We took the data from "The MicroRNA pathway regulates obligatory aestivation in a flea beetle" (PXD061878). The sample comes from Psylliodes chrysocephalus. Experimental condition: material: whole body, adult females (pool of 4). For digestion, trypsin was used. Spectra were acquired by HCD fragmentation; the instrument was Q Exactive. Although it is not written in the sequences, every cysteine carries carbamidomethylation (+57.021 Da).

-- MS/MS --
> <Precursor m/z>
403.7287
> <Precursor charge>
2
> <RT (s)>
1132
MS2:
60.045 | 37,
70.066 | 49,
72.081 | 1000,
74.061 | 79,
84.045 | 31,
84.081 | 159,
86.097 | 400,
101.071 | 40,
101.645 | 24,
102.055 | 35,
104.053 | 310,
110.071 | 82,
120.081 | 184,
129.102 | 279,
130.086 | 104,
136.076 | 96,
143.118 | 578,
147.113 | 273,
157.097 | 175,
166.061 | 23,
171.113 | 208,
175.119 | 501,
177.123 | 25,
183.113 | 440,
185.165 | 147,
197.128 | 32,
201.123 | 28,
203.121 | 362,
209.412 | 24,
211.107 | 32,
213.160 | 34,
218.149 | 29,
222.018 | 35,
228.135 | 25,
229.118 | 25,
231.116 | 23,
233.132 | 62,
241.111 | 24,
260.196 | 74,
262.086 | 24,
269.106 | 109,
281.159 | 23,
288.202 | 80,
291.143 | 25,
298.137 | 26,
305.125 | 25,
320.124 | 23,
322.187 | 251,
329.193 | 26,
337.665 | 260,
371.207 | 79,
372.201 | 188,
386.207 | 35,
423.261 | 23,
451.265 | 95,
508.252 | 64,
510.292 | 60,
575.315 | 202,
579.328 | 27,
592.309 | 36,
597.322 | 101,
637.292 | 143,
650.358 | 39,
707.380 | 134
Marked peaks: y1 (175.119), y2 (288.202), y3 (451.265), y4 (579.328), y5 (650.358), y6 (707.380), b2 (157.097), b3 (228.135), a2 (129.102), Imm-V (72.081), Imm-Q-17 (84.045), Imm-L/I (86.097), Imm-Q (101.071), Imm-Y (136.076)
Best match: VGAQYLR
How sure: secure, 99%
Mods: none; Error: -2.2 ppm; Matched intensity: 36%; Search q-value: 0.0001; Protein: Thyroglobulin type-1 domain-containing protein (PSYICH_LOCUS773, A0A9P0C7I6); Location: 254-260